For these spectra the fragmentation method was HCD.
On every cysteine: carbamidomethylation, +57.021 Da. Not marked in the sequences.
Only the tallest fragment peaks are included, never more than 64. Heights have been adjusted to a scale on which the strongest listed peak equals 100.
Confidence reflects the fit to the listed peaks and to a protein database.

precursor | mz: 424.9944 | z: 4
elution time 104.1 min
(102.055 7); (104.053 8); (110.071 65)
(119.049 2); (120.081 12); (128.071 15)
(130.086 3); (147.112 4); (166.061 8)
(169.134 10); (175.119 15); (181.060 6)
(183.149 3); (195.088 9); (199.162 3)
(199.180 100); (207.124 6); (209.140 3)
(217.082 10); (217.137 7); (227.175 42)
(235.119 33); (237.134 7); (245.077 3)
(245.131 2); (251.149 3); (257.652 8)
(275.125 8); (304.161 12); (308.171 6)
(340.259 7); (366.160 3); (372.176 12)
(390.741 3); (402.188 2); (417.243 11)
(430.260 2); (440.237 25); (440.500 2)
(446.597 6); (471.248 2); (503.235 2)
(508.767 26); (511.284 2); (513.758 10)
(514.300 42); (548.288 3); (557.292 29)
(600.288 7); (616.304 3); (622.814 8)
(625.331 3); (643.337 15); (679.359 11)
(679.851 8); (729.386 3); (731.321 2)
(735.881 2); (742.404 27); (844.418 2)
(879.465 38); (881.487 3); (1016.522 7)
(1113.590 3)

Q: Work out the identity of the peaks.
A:
ion	m/z
y1	175.119
y2	304.161
y3	417.243
y4	514.300
y4++	257.652
y5	643.337
y6	742.404
y7	879.465
y7++	440.237
y8	1016.522
y8++	508.767
y9	1113.590
y9++	557.292
y10++	622.814
y11++	679.359
b2	227.175
b3	340.259
y5-H2O	625.331
y9-H2O++	548.288
a2	199.180
internal PH-CO	207.124
internal HV-CO	209.140
internal LM-CO	217.137
internal PH	235.119
internal HV	237.134
internal LM	245.131
internal HH	275.125
internal MPH	366.160
internal PHH	372.176
internal PHHV	471.248
internal HHVE	503.235
internal PHHVE	600.288
imm. E	102.055
imm. M	104.053
imm. H	110.071

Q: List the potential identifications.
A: LIILMPHHVEPLER
ID confidence: 99%
Other contenders: nothing close

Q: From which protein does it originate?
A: Serpin H1 (SERPINH1, P50454), residues 267 to 280.

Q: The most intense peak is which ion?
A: Identity of m/z 199.180: a2 - the first 2 residues (LI), charge 1+, minus CO.

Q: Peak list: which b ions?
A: b2 and b3.

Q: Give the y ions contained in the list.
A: y1, y2, y3, y4, y5, y6, y7, y8, y9, y10 and y11.